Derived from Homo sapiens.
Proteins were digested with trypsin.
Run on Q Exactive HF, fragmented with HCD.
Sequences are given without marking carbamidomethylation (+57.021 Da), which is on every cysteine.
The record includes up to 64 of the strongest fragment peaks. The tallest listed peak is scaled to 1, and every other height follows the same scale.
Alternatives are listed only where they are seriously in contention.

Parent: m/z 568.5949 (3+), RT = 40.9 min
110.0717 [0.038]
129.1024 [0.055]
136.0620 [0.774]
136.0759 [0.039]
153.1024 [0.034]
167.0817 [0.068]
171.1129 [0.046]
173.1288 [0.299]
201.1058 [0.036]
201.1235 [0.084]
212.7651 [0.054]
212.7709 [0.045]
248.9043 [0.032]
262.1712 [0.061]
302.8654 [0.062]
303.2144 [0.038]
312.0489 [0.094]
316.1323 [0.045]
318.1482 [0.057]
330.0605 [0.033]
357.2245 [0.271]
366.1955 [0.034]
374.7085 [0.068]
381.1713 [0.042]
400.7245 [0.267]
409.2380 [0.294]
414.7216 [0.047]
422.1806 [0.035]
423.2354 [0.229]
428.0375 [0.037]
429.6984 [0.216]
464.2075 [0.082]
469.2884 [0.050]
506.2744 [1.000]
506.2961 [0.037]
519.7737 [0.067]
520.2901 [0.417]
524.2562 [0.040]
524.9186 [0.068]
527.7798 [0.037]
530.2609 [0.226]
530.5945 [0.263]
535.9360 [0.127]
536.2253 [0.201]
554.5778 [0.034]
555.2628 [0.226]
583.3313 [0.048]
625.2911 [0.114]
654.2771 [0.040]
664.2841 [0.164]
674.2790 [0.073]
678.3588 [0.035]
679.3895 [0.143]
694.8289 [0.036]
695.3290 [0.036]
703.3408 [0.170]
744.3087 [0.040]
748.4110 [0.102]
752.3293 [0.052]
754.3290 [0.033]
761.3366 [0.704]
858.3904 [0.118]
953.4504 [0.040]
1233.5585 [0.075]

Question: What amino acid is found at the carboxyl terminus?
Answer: R = arginine.

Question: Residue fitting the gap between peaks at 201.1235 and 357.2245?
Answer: Gap 156.1010: arginine (R), residue mass 156.1011.

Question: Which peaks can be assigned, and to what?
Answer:
422.1806: y3
536.2253: y4
664.2841: y5
761.3366: y6
381.1713: y6 2+
858.3904: y7
429.6984: y7 2+
674.2790: y11 2+
752.3293: y12 2+
201.1235: b2
357.2245: b3
679.3895: b6
744.3087: y6-NH3
464.2075: y8-H3PO4 2+
625.2911: y11-H3PO4 2+
703.3408: y12-H3PO4 2+
748.4110: b7-H3PO4
374.7085: b7-H3PO4 2+
423.2354: b8-H3PO4 2+
173.1288: a2
535.9360: prec-H3PO4 3+

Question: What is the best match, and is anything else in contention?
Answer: SIRPPQS[+79.9663]PPQNCSR 99%

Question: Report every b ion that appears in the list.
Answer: b2, b3 and b6.

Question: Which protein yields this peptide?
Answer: Ras-related protein Rab-40C (RAB40C, Q96S21), residues 262 to 275.

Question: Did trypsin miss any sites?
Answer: Missed cleavages: none.

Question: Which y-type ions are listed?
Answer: y3, y4, y5, y6, y7, y11 and y12.